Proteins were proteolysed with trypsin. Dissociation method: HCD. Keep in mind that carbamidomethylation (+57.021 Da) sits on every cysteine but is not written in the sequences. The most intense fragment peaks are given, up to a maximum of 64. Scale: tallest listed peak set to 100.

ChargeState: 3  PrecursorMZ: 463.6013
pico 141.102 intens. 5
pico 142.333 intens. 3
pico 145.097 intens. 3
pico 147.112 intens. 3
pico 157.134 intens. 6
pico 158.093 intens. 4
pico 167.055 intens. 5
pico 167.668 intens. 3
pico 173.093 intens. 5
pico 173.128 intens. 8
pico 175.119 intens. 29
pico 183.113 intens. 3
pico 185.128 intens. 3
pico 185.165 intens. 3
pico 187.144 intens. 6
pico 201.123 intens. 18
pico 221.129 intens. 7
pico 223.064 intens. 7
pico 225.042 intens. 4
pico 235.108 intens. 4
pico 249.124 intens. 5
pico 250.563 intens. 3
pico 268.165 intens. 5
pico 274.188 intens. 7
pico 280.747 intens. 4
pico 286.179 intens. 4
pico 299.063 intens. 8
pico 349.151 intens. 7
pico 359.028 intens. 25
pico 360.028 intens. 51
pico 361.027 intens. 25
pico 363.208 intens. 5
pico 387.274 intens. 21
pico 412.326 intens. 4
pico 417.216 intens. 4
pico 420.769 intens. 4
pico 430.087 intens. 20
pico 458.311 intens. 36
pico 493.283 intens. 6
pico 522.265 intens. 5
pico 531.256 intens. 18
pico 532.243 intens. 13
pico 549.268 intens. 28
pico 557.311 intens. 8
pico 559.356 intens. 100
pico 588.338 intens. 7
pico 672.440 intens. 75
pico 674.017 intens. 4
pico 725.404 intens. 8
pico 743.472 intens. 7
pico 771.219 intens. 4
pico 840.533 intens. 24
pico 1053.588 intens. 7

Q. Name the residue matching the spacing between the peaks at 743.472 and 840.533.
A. The separation is 97.061, consistent with proline (P) at residue mass 97.053.

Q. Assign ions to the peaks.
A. internal TA-CO = 145.097, internal AI-CO = 157.134, y1-NH3+ = 158.093, internal TA = 173.093, a2+ = 173.128, y1+ = 175.119, b2-H2O+ = 183.113, internal AI = 185.128, b2+ = 201.123, internal TF-CO = 221.129, internal FS = 235.108, internal TF = 249.124, internal AIT-H2O = 268.165, y2+ = 274.188, internal AIT = 286.179, internal FSN = 349.151, y3+ = 387.274, b4-H2O+ = 417.216, y8++ = 420.769, y4+ = 458.311, b5-H2O+ = 531.256, b5-NH3+ = 532.243, b5+ = 549.268, y5+ = 559.356, y6+ = 672.440, y7+ = 743.472, y8+ = 840.533

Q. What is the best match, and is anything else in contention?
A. VTFSNPAITALVR
ID confidence: 0.99

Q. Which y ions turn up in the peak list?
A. y1, y2, y3, y4, y5, y6, y7 and y8.